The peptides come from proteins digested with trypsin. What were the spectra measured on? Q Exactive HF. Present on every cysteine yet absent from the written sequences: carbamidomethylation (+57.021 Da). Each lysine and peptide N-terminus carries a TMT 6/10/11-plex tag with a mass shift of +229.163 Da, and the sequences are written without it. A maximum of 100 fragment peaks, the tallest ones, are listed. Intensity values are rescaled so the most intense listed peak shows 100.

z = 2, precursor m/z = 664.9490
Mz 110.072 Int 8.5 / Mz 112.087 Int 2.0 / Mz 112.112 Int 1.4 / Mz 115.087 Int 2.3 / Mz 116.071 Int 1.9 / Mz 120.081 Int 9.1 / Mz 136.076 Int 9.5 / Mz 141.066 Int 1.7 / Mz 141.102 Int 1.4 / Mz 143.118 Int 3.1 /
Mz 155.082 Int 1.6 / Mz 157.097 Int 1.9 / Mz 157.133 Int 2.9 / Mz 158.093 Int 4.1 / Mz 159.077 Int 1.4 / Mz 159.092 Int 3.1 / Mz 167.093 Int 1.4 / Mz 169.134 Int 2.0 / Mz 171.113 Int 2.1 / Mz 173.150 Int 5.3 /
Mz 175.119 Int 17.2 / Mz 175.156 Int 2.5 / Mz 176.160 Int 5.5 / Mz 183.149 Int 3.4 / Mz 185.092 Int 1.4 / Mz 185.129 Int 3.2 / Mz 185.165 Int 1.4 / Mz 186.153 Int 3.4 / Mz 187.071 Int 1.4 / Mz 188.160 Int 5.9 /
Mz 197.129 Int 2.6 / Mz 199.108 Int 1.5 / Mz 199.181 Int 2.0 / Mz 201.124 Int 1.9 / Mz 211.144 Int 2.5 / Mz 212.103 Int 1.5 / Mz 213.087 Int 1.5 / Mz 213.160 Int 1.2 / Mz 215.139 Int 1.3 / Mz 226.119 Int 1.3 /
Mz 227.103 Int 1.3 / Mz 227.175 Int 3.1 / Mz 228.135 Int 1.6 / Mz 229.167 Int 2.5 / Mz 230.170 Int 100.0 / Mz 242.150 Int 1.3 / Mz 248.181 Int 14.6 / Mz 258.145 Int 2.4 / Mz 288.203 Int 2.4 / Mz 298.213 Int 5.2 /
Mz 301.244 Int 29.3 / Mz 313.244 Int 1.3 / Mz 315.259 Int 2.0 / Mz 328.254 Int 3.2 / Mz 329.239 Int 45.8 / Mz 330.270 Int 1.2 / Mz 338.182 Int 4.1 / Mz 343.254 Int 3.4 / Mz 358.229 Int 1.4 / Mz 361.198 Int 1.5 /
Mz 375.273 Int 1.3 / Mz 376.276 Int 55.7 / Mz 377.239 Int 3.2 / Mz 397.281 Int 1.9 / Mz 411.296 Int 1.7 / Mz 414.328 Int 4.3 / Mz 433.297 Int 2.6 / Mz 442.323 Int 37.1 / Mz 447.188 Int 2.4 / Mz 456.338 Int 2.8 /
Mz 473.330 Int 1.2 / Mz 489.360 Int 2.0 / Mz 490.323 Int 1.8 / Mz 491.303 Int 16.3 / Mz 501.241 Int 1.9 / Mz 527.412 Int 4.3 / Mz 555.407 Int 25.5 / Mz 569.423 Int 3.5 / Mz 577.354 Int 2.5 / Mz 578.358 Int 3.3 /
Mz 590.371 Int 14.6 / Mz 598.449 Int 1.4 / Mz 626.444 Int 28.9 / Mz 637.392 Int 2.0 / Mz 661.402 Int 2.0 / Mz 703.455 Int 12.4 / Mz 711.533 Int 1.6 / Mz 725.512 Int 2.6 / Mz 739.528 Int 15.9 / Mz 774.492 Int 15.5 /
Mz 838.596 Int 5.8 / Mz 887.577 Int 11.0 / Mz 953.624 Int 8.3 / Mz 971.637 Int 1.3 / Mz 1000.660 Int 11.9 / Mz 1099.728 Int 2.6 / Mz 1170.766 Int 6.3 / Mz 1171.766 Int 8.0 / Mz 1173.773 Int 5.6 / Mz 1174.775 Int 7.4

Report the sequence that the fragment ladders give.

The precursor appears at m/z 664.9490 with charge 2+; its neutral mass is 1327.883 Da.

Reading the y ions from the C-terminus, with water plus a proton (19.018) as the start:
y1 376.276: +357.258 = K(+229.16)
y2 491.303: +115.027 = D
y3 590.371: +99.068 = V
y4 703.455: +113.084 = L/I
y5 774.492: +71.037 = A
y6 887.577: +113.085 = L/I
y7 1000.660: +113.083 = L/I
What remains between the final y ion and the whole peptide (MH+)? 328.23 = V with the terminal +229.16

b series from the N-terminal end, starting value H+ (1.007):
b1 329.239: +328.232 = V with the terminal +229.16
b2 442.323: +113.084 = L/I
b3 555.407: +113.084 = L/I
b4 626.444: +71.037 = A
b5 739.528: +113.084 = L/I
b6 838.596: +99.068 = V
b7 953.624: +115.028 = D
Difference between MH+ less water and the last b ion: 357.26 = K(+229.16)

Peptide matched to the spectrum: VLLALVDK, computed mass 1327.884 Da. Telling L from I takes more than these masses.

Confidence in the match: high
Peak labels:
* 376.276 = y1
* 491.303 = y2
* 590.371 = y3
* 703.455 = y4
* 774.492 = y5
* 887.577 = y6
* 1000.660 = y7
* 329.239 = b1
* 442.323 = b2
* 555.407 = b3
* 626.444 = b4
* 739.528 = b5
* 838.596 = b6
* 953.624 = b7
* 301.244 = a1
* 414.328 = a2
* 527.412 = a3
* 598.449 = a4
* 711.533 = a5
* 157.133 = LA-CO internal
* 185.129 = LA internal
* 185.165 = LV-CO internal
* 199.181 = LL-CO internal
* 213.160 = LV internal
* 227.175 = LL internal
* 298.213 = LLA internal
* 397.281 = LALV internal
* 411.296 = LLAL internal
* 230.170 = whole tag